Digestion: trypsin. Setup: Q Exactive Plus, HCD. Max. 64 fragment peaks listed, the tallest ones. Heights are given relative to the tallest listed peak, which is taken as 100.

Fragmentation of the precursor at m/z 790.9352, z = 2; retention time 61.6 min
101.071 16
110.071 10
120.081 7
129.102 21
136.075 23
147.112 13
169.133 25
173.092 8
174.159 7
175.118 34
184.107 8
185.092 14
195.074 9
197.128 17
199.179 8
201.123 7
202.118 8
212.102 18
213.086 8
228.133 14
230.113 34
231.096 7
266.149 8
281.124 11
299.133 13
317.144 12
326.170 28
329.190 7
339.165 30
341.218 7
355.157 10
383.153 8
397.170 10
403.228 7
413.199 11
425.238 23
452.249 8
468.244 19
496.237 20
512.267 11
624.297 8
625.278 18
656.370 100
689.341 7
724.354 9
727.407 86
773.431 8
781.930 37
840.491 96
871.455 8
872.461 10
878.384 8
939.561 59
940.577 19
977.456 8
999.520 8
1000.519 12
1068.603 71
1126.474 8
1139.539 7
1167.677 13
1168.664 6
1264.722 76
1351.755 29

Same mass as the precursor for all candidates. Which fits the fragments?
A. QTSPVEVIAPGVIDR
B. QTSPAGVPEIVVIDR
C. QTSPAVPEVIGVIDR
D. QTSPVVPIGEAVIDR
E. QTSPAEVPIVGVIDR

Choice A (QTSPVEVIAPGVIDR). Matched b and y ions per candidate: 12 for A, 7 for B, 7 for C, 8 for D and 7 for E.

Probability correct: 0.99
Assignments: 101.07 (a(1)), 169.13 (internal PV-CO), 175.12 (y(1)), 185.09 (internal SP), 197.13 (internal PV), 202.12 (a(2)), 212.10 (b(2)-H2O), 213.09 (b(2)-NH3), 230.11 (b(2)), 299.13 (b(3)-H2O), 317.14 (b(3)), 326.17 (internal PVE), 397.17 (b(4)-NH3), 403.23 (y(3)), 413.20 (internal SPVE), 425.24 (internal PVEV), 496.24 (b(5)-NH3), 624.30 (b(6)-H2O), 625.28 (b(6)-NH3), 656.37 (y(6)), 724.35 (b(7)-NH3), 727.41 (y(7)), 781.93 (precursor-H2O++), 840.49 (y(8)), 939.56 (y(9)), 1068.60 (y(10)), 1167.68 (y(11)), 1264.72 (y(12)), 1351.76 (y(13))